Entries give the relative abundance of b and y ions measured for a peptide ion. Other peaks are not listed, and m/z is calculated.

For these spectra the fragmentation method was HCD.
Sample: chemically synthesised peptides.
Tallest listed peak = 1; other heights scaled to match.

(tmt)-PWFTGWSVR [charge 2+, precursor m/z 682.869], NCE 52
175.119, 1.00 [y1]
274.187, 0.12 [y2]
327.223, 0.06 [b1]
361.219, 0.10 [y3]
513.302, 0.42 [b2]
547.299, 0.04 [y4]
604.320, 0.08 [y5]
660.371, 0.24 [b3]
705.368, 0.05 [y6]
761.418, 0.12 [b4]
818.440, 0.14 [b5]
852.436, 0.03 [y7]

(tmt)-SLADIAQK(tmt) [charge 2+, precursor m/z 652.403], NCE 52
317.202, 0.62 [b1]
376.276, 0.18 [y1]
430.286, 0.28 [b2]
501.323, 0.14 [b3]
504.334, 0.06 [y2]
575.371, 0.09 [y3]
616.350, 1.00 [b4]
729.434, 0.07 [b5]

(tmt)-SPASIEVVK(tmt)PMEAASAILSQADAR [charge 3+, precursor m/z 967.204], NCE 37
175.119, 0.21 [y1]
246.156, 0.86 [y2]
317.202, 0.54 [b1]
361.183, 0.03 [y3]
432.220, 0.03 [y4]
485.292, 0.07 [b3]
560.279, 0.03 [y5]
572.324, 0.16 [b4]
647.311, 0.08 [y6]
685.426, 1.00 [b9 2+]
733.953, 0.02 [b10 2+]
760.395, 0.11 [y7]
799.473, 0.08 [b11 2+]
814.451, 0.31 [b6]
863.994, 0.15 [b12 2+]
873.479, 0.09 [y8]
899.513, 0.12 [b13 2+]
913.519, 0.25 [b7]
935.031, 0.12 [b14 2+]
944.516, 0.25 [y9]
978.547, 0.11 [b15 2+]
994.046, 0.08 [y17 2+]
1012.588, 0.19 [b8]
1014.066, 0.17 [b16 2+]
1031.548, 0.12 [y10]
1043.580, 0.09 [y18 2+]
1070.608, 0.13 [b17 2+]
1102.585, 0.12 [y11]
1108.101, 0.08 [y19 2+]
1127.150, 0.06 [b18 2+]
1164.643, 0.04 [y20 2+]
1173.622, 0.18 [y12]
1208.159, 0.04 [y21 2+]
1243.678, 0.03 [y22 2+]
1292.204, 0.21 [y23 2+]
1302.665, 0.08 [y13]
1327.727, 0.08 [b22 2+]
1363.246, 0.05 [b23 2+]
1369.846, 0.04 [b9]
1433.705, 0.04 [y14]
1530.758, 0.58 [y15]
1888.016, 0.03 [y16]

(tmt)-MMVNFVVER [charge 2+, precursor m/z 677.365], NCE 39
175.119, 1.00 [y1]
304.162, 0.13 [y2]
361.211, 0.42 [b1]
403.230, 0.10 [y3]
492.251, 0.45 [b2]
502.298, 0.05 [y4]
591.320, 0.30 [b3]
649.367, 0.12 [y5]
705.363, 0.76 [b4]
763.410, 0.17 [y6]
852.431, 0.77 [b5]
862.478, 0.20 [y7]
951.499, 0.39 [b6]
993.519, 0.38 [y8]
1050.568, 0.13 [b7]
1179.610, 0.17 [b8]

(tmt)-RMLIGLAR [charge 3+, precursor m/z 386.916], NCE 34
175.119, 0.45 [y1]
180.124, 0.01 [y3 2+]
193.639, 0.31 [b1 2+]
246.156, 0.12 [y2]
259.160, 0.10 [b2 2+]
265.176, 0.02 [y5 2+]
315.702, 0.10 [b3 2+]
359.240, 0.09 [y3]
372.244, 0.07 [b4 2+]
386.271, 0.04 [b1]
400.754, 0.42 [b5 2+]
416.262, 1.00 [y4]
457.296, 0.34 [b6 2+]
492.815, 0.16 [b7 2+]
517.312, 0.03 [b2]
529.346, 0.25 [y5]
630.396, 0.02 [b3]
642.430, 0.07 [y6]
773.470, 0.05 [y7]
800.501, 0.05 [b5]
913.585, 0.01 [b6]

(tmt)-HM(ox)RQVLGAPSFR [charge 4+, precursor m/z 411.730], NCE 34
175.119, 0.24 [y1]
184.118, 0.02 [b1 2+]
253.640, 0.68 [y4 2+]
266.813, 0.07 [b4 3+]
299.836, 0.07 [b5 3+]
322.187, 0.15 [y2]
335.686, 0.08 [b3 2+]
356.538, 0.02 [b7 3+]
367.229, 0.04 [b1]
399.716, 0.22 [b4 2+]
409.219, 0.75 [y3]
449.250, 0.41 [b5 2+]
505.792, 0.21 [b6 2+]
506.272, 0.85 [y4]
534.303, 1.00 [b7 2+]
569.821, 0.19 [b8 2+]
577.309, 0.02 [y5]
634.331, 0.14 [y6]

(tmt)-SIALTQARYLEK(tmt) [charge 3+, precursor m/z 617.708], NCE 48
317.202, 0.70 [b1]
376.276, 0.53 [y1]
430.286, 0.53 [b2]
469.287, 0.02 [y5 2+]
501.323, 1.00 [b3]
504.806, 0.03 [y6 2+]
505.318, 0.34 [y2]
535.830, 0.07 [b8 2+]
614.407, 0.44 [b4]
618.402, 0.23 [y3]
711.419, 0.02 [y10 2+]
715.455, 0.14 [b5]
738.425, 0.01 [b11 2+]
781.466, 0.14 [y4]
843.514, 0.04 [b6]
914.551, 0.04 [b7]
1237.710, 0.02 [y8]

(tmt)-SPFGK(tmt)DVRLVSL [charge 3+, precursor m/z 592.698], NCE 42
132.102, 0.06 [y1]
219.134, 0.13 [y2]
317.202, 0.47 [b1]
318.202, 0.05 [y3]
414.255, 0.02 [b2]
488.305, 0.12 [b5 2+]
545.818, 1.00 [b6 2+]
561.323, 0.04 [b3]
587.388, 0.04 [y5]
595.353, 0.11 [b7 2+]
608.385, 0.04 [y9 2+]
618.345, 0.02 [b4]
673.403, 0.02 [b8 2+]
681.919, 0.03 [y10 2+]
686.456, 0.65 [y6]
729.945, 0.02 [b9 2+]
730.445, 0.21 [y11 2+]
801.483, 0.05 [y7]
1189.698, 0.01 [b7]
1215.762, 0.01 [y9]

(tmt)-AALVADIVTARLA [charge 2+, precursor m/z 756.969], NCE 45
203.139, 0.04 [y2]
301.207, 0.64 [b1]
359.240, 0.09 [y3]
372.244, 0.73 [b2]
430.277, 0.11 [y4]
485.328, 0.65 [b3]
531.325, 0.07 [y5]
584.397, 0.36 [b4]
630.393, 0.06 [y6]
655.434, 0.13 [b5]
655.903, 0.02 [b11 2+]
743.477, 0.50 [y7]
770.461, 1.00 [b6]
858.504, 0.06 [y8]
883.545, 0.16 [b7]
929.541, 0.07 [y9]
982.613, 0.03 [b8]
1028.610, 0.07 [y10]
1141.694, 0.04 [y11]
1212.731, 0.05 [y12]

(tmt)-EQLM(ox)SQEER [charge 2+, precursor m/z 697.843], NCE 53
175.119, 1.00 [y1]
304.162, 0.38 [y2]
359.213, 0.92 [b1]
398.169, 0.06 [y6 2+]
433.204, 0.06 [y3]
487.271, 0.93 [b2]
561.263, 0.15 [y4]
600.355, 0.35 [b3]
648.295, 0.12 [y5]

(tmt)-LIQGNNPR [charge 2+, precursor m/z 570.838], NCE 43
175.119, 1.00 [y1]
272.172, 0.41 [y2]
343.254, 0.65 [b1]
456.338, 0.41 [b2]
557.279, 0.13 [y5]
584.397, 0.23 [b3]
641.418, 0.15 [b4]
685.338, 0.15 [y6]
755.461, 0.24 [b5]
798.422, 0.28 [y7]
869.504, 0.17 [b6]